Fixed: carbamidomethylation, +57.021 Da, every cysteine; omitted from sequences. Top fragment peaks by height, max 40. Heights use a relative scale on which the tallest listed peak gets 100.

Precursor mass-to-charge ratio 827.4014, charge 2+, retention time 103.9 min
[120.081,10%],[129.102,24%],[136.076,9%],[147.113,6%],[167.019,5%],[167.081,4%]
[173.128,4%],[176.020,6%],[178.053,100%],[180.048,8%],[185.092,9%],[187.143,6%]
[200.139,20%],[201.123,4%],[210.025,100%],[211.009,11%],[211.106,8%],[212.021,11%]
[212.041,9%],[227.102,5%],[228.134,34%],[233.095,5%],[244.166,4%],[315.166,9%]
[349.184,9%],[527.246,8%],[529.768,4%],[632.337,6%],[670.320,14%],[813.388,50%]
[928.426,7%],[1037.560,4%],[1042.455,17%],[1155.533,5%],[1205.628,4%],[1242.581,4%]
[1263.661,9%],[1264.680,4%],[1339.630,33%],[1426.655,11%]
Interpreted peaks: 349.184 y3+ +SSR; 813.388 y7+; 928.426 y8+ +D; 1042.455 y9+ +N; 1155.533 y10+ +L; 1242.581 y11+ +S; 1339.630 y12+ +P; 670.320 y12++; 1426.655 y13+ +S; 228.134 b2+ +NL; 315.166 b3+ +S; 211.106 b2-NH3+; 200.139 a2+; 527.246 int PSLND; 120.081 imm(F); 136.076 imm(Y)
Peptide: NLSPSLNDPYGFSSR - 90%
PTMs: none
Calculated monoisotopic mass: 1652.7794 Da
Mass error: +5.3 ppm
Matched intensity: 41%
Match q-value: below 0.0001
Measured neutral mass: 1652.788 Da
Order not shown by the fragments: N1-L2, P9-F12, S13-R15

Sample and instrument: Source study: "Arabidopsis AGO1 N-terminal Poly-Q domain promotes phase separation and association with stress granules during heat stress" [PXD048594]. The sample material stems from Arabidopsis thaliana. Sample conditions: material: seedlings, GFP immunoprecipitate. The digestion used trypsin. Instrument = Q Exactive Plus.